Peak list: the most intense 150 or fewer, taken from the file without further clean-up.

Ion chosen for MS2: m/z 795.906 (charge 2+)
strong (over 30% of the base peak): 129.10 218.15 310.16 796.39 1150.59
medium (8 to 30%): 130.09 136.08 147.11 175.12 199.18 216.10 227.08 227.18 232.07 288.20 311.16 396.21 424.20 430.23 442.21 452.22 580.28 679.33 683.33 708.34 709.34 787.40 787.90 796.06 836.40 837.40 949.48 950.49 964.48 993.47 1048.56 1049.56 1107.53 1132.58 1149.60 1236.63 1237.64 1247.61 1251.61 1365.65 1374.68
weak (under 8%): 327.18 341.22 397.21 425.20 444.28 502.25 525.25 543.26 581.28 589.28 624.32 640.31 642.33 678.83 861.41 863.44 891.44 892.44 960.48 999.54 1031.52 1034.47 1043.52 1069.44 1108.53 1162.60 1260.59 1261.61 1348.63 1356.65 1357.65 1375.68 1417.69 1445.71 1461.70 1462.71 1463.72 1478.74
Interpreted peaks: 175.12 (y1), 452.22 (y3), 580.28 (y4), 708.34 (y5), 836.40 (y6), 949.48 (y7), 1048.56 (y8), 1149.60 (y9), 1236.63 (y10), 442.21 (b2), 543.26 (b3), 642.33 (b4), 1031.52 (y8-NH3), 1132.58 (y9-NH3), 424.20 (b2-H2O), 525.25 (b3-H2O), 624.32 (b4-H2O), 327.18 (a1), 341.22 (internal VLQ), 136.08 (imm Y), 425.20 (b2-H2O iso1), 581.28 (y4 iso1), 709.34 (y5 iso1), 837.40 (y6 iso1), 950.49 (y7 iso1)
ID: K(+226.08)STVLQQQYNR
Est. probability: 90%
Modified residues: biotinylation on K1
Theoretical neutral mass: 1589.7984 Da
Explained intensity: 26%
Bonds covered: 9 of 10
Source protein: Talin-1 (TLN1, Q9Y490)
Species: Homo sapiens
Measured neutral mass: 1589.797 Da
Order not shown by the fragments: Y9-N10

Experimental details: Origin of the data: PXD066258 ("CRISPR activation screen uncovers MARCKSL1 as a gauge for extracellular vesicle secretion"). Sample species: Homo sapiens. The protease here was trypsin. MS/MS fragmentation: HCD.